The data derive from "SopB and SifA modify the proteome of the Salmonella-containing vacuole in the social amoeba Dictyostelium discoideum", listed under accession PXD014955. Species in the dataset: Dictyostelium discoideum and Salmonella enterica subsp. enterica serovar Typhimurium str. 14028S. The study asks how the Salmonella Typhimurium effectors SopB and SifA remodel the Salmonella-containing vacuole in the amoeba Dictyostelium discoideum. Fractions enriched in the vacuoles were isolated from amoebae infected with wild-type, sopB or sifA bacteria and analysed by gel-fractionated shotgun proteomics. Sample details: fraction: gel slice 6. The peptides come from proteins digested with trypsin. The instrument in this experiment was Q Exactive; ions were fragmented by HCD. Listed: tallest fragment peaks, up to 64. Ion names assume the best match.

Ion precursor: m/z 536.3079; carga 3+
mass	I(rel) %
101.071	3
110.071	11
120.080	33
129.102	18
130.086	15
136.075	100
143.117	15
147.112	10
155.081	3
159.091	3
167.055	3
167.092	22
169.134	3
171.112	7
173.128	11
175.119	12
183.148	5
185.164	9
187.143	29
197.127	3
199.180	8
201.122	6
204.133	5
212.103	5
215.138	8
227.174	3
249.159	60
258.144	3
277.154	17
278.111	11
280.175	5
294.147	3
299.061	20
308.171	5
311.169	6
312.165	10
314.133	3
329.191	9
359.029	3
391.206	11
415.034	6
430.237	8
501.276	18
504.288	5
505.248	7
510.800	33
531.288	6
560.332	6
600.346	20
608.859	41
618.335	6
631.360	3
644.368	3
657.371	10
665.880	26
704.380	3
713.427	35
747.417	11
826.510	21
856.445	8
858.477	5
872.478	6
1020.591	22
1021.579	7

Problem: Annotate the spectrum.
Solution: 175.119 = y1, 329.191 = y3, 430.237 = y4, 501.276 = y5, 600.346 = y6, 713.427 = y7, 826.510 = y8, 1020.591 = y9, 510.800 = y9++, 560.332 = y10++, 608.859 = y11++, 665.880 = y12++, 747.417 = y13++, 277.154 = b2, 391.206 = b6++, 504.288 = b8++, 312.165 = y3-NH3, 657.371 = y12-NH3++, 249.159 = a2, 143.117 = int(VA-CO), 155.081 = int(PG), 169.134 = int(PV-CO), 171.112 = int(VA), 197.127 = int(PV), 199.180 = int(IL-CO), 212.103 = int(NP), 227.174 = int(IL), 278.111 = int(YN), 280.175 = int(H(cam)I-CO), 308.171 = int(H(cam)I), 311.169 = int(NPV), 505.248 = int(NPVH(cam)), 110.071 = imm H, 136.075 = imm Y

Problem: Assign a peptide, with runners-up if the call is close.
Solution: LYNPVH(cam)ILVATPGR (prob. 0.90)

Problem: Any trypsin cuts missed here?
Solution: It has none.

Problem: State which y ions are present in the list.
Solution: y1, y3, y4, y5, y6, y7, y8, y9, y10, y11, y12 and y13.

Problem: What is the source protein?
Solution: Probable ATP-dependent RNA helicase ddx6 (ddx6, Q54E49, Dictyostelium discoideum), residues 164 to 177.

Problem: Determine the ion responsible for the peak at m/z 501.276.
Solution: You are looking at y5 at m/z 501.276, which corresponds to the last 5 residues (ATPGR), charge 1+.